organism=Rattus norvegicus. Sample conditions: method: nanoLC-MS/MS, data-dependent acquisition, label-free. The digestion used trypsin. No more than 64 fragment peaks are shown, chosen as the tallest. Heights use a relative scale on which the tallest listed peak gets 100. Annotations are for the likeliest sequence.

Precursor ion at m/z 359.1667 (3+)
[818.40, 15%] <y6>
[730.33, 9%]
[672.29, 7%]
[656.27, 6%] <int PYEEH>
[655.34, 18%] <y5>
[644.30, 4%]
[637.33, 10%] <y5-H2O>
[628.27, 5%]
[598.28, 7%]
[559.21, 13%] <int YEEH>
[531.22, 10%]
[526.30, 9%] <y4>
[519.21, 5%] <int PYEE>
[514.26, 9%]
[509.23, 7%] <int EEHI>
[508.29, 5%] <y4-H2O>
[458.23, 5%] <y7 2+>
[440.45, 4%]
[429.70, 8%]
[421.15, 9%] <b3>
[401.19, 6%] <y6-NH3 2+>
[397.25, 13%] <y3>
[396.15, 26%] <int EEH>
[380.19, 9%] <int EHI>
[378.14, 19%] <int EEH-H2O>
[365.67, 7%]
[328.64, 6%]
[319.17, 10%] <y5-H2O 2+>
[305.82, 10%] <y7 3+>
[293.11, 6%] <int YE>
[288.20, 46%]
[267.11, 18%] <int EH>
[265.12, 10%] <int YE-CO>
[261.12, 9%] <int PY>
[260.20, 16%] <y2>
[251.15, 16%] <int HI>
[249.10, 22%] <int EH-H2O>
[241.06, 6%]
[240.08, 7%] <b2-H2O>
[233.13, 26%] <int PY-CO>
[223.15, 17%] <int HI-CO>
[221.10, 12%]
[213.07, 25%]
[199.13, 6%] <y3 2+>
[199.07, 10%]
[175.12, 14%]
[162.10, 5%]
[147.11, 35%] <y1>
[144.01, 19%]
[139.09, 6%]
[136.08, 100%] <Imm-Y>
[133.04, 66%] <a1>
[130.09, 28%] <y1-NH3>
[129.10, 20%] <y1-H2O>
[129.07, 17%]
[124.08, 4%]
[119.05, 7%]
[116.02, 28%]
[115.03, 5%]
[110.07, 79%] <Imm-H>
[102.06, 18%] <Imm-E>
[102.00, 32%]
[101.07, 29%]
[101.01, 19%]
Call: C(cam)PYEEHIK
Certainty: confident
Mods: carbamidomethylation on C1
Formula: C47H70N12O15S
Theoretical neutral mass: 1074.4804 Da
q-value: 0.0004
From protein: Albumin (Alb, P02770)
Measured neutral mass: 1074.478 Da
Order taken from the database: none